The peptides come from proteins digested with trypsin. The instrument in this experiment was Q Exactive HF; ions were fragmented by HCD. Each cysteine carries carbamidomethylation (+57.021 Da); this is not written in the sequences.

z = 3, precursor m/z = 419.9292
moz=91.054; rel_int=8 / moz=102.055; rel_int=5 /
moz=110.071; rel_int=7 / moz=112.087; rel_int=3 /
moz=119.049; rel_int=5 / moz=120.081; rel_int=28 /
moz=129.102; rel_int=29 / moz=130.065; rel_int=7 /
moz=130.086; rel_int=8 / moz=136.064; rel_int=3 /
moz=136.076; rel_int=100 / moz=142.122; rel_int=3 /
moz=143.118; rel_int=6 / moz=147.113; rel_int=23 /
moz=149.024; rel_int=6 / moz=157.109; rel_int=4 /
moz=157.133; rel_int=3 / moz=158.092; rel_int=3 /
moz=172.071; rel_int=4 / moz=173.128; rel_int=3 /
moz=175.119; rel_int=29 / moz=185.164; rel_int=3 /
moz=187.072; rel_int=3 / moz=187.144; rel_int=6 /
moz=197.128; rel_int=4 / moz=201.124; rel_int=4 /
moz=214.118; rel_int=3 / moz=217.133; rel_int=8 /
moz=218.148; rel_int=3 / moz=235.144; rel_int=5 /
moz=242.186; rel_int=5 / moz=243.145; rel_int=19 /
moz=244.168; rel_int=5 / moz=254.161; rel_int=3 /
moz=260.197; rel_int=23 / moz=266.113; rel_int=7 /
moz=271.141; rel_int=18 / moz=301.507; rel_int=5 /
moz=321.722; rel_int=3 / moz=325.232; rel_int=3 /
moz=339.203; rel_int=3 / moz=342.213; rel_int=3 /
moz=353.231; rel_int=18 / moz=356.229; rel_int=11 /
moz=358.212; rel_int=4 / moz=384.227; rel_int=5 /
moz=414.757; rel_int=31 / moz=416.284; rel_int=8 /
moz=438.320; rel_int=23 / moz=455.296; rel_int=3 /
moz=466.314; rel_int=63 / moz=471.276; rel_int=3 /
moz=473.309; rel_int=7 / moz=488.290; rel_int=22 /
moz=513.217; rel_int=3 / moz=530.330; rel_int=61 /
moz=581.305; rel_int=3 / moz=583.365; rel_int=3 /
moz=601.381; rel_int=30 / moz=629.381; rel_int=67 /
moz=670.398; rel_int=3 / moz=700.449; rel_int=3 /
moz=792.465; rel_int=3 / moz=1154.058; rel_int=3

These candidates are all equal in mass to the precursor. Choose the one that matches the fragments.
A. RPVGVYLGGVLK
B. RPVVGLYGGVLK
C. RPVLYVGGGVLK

C
b and y ions matched: 6 for A, 6 for B and 10 for C.

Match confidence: high, 99%
Annotation: 147.11 [y(1)], 260.20 [y(2)], 416.28 [y(4)], 473.31 [y(5)], 530.33 [y(6)], 792.47 [y(8)], 254.16 [b(2)], 353.23 [b(3)], 466.31 [b(4)], 629.38 [b(5)], 129.10 [y(1)-H2O], 130.09 [y(1)-NH3], 242.19 [y(2)-H2O], 325.23 [a(3)], 438.32 [a(4)], 601.38 [a(5)], 172.07 [internal GGG], 197.13 [internal PV], 214.12 [internal VGG], 271.14 [internal VGGG], 112.09 [imm(R-NH3)], 136.08 [imm(Y)]